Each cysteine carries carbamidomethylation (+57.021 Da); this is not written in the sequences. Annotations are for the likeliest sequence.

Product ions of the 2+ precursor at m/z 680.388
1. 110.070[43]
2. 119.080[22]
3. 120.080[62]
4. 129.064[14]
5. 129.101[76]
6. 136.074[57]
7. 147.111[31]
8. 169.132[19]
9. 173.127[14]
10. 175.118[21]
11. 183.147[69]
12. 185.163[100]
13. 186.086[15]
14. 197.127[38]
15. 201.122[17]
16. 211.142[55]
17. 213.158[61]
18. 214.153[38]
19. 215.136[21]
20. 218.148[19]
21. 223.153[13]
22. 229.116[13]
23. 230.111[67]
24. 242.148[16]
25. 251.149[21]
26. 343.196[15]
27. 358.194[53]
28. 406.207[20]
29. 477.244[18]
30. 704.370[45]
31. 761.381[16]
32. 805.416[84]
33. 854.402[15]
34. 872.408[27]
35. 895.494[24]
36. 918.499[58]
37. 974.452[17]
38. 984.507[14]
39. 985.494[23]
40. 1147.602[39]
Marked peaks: 147.11 = y_1; 218.15 = y_2; 406.21 = y_4; 477.24 = y_5; 704.37 = y_8; 805.42 = y_9; 918.50 = y_10; 1147.60 = y_12; 213.16 = b_2; 129.10 = y_1-H2O; 201.12 = y_2-NH3; 185.16 = a_2; 242.15 = internal GLA; 343.20 = internal ITQ
Candidates:
1) VITQLTGGLAGMAK	0.99
PTMs: none
Matched intensity: 43%
Bond coverage: 8 of 13
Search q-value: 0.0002
Observed mass: 1358.761 Da
Stretches of unproven order: V1-I2, T3-Q4, G7-L9, G11-M12

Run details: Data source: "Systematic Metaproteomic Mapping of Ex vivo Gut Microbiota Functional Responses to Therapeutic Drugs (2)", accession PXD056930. Experimental condition: organism: human gut metagenome; material: feces (ex vivo cultured gut microbiota). Enzymatic digestion was performed using trypsin. These are HCD spectra acquired on Orbitrap Exploris 480.